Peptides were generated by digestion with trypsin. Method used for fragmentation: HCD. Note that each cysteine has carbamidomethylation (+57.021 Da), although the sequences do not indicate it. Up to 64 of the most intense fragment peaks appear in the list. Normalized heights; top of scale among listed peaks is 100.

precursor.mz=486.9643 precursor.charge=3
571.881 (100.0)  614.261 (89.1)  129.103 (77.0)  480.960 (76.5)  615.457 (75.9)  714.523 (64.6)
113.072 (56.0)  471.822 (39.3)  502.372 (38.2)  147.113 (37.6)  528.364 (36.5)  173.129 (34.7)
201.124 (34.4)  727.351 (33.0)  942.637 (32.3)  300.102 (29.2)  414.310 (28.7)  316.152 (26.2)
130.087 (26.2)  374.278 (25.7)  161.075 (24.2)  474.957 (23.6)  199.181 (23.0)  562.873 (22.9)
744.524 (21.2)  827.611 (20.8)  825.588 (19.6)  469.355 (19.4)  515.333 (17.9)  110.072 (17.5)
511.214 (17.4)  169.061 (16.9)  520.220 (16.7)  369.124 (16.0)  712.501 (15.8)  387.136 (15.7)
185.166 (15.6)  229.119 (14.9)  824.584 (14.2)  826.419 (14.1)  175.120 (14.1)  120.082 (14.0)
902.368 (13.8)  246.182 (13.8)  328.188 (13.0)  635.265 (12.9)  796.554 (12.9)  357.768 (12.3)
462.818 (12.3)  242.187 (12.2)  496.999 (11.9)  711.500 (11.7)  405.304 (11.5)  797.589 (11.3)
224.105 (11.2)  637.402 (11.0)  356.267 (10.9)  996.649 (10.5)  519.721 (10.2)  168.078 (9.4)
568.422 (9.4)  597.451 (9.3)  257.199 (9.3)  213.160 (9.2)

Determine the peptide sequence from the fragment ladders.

Precursor: m/z 486.9643; charge: 3+; neutral mass: 1457.871 Da.

From a start of water plus a proton (19.018), the y ions read from the C-terminal end:
y1 147.113: +128.095 = K
y2 246.182: +99.069 = V
y3 374.278: +128.096 = K
y4 502.372: +128.094 = K
y5 615.457: +113.085 = L/I
y6 714.523: +99.066 = V
y7 827.611: +113.088 = L/I
y8 942.637: +115.026 = D
Mass difference, last y ion to MH+: 516.24 = residues left unassigned

Sequence with mass gaps: [gap 516.24]DLVLKKVK. I and L are not distinguished.

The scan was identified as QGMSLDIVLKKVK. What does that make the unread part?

516.24 = QGMSL (calculated 516.237)
Whole peptide: calculated 1457.864 Da, measured 1457.871.

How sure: 99%
What each peak is:
147.113,y1
246.182,y2
374.278,y3
502.372,y4
615.457,y5
714.523,y6
357.768,y6++
827.611,y7
414.310,y7++
942.637,y8
471.822,y8++
528.364,y9++
571.881,y10++
637.402,y11++
129.103,y1-H2O
130.087,y1-NH3
356.267,y3-H2O
462.818,y8-H2O++
562.873,y10-H2O++
168.078,b2-H2O
169.061,b2-NH3
300.102,b3-NH3
387.136,b4-NH3
614.261,b6-H2O
727.351,b7-H2O
826.419,b8-H2O
480.960,prec-H2O+++
173.129,int SL-CO
185.166,int IV-CO
201.124,int SL
213.160,int IV
229.119,int LD
242.187,int LK
257.199,int KK
316.152,int SLD
328.188,int DIV